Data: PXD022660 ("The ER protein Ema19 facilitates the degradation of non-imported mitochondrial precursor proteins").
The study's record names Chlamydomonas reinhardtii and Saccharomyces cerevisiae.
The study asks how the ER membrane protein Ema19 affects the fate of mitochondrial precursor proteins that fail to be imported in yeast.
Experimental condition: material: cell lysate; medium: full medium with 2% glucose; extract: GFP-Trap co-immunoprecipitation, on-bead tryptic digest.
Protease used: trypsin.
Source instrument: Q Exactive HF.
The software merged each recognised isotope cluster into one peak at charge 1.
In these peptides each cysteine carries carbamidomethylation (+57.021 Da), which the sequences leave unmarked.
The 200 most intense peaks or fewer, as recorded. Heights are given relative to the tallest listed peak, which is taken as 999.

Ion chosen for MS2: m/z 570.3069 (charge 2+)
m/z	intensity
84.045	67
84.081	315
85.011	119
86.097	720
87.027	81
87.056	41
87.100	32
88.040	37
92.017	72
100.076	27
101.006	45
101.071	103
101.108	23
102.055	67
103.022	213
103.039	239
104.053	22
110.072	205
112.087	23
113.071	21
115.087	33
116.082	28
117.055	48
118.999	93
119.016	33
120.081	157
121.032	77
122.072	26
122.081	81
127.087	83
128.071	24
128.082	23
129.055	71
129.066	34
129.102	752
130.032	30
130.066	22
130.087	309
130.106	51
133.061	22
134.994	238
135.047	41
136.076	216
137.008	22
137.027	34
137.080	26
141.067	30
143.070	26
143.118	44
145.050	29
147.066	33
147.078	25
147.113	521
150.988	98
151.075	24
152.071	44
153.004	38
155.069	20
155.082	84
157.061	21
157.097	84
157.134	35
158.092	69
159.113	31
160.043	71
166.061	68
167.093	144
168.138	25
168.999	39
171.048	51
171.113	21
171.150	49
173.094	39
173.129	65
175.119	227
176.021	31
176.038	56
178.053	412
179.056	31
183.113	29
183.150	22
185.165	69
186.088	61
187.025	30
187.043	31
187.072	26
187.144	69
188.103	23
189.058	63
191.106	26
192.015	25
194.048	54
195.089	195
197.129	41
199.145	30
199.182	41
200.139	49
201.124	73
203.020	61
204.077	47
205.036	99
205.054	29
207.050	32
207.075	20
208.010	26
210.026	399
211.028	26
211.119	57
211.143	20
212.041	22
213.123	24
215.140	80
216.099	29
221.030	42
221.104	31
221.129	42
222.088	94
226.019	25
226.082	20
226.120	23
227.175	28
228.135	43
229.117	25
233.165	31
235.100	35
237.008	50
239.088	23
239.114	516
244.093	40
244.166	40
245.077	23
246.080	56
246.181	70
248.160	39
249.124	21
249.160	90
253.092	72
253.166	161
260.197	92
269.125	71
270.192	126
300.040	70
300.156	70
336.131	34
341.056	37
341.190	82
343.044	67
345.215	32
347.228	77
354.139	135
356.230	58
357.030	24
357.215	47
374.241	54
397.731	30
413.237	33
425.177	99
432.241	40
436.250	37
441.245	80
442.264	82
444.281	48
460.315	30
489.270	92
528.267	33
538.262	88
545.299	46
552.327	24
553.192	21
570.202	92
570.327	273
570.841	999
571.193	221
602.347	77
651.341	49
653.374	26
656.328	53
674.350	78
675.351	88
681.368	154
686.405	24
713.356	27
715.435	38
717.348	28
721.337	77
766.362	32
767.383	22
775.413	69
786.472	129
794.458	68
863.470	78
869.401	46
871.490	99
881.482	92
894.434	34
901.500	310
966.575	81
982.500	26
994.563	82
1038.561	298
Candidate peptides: {"THDALLDQVK": 0.99}
Precursor mass error: +0.9 ppm; Backbone bonds with an ion: 9 of 9; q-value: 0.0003; Protein's organism: Saccharomyces cerevisiae
Identified fragments:
y1: 147.113
y2: 246.181
y3: 374.241
y4: 489.270
y5: 602.347
y6: 715.435
y7: 786.472
y8: 901.500
y9: 1038.561
b2: 239.114
b3: 354.139
b4: 425.177
b5: 538.262
b6: 651.341
b7: 766.362
b8: 894.434
y1-H2O: 129.102
y1-NH3: 130.087
y3-H2O: 356.230
y3-NH3: 357.215
b2-H2O: 221.104
b3-H2O: 336.131
a2: 211.119
int DAL: 300.156
int DALL: 413.237
imm(Q-NH3): 84.045
imm(K-NH3): 84.081
imm(L/I): 86.097
imm(D): 88.040
imm(Q): 101.071
imm(K): 101.108
imm(H): 110.072
imm(L/I) iso1: 87.100